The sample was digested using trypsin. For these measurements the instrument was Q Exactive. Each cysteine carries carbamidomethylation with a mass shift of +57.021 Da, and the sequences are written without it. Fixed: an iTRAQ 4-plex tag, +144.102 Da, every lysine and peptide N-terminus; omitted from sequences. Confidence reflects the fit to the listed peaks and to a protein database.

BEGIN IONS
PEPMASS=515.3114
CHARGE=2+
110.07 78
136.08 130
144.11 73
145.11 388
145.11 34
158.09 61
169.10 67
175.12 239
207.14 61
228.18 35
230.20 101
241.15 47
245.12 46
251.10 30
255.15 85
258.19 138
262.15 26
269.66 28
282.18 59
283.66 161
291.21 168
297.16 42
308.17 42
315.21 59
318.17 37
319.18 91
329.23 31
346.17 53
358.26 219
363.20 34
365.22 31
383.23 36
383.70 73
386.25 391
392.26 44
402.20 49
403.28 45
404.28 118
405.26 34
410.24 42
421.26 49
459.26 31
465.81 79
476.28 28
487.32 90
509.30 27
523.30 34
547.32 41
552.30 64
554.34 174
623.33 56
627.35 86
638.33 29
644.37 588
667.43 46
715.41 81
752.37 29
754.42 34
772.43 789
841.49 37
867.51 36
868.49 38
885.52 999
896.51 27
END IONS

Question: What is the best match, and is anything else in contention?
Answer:
- LGAPALTSR	99%

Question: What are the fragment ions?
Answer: 145.11: whole tag; 158.09: y1-NH3; 169.10: AP internal; 175.12: y1; 230.20: a1; 245.12: y2-NH3; 258.19: b1; 262.15: y2; 282.18: PAL internal; 297.16: GAPA internal; 315.21: b2; 346.17: y3-NH3; 358.26: a3; 363.20: y3; 383.23: PALT internal; 386.25: b3; 459.26: y4-NH3; 476.28: y4; 547.32: y5; 554.34: b5; 627.35: y6-NH3; 644.37: y6; 667.43: b6; 715.41: y7; 754.42: y8-H2O; 772.43: y8

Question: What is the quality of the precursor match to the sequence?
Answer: Theoretical m/z = 515.3123, thus error = -1.7 ppm.

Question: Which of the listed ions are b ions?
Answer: b1, b2, b3, b5 and b6.

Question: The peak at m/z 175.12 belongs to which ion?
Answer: m/z 175.12 represents y1, namely the last residue (R), charge 1+.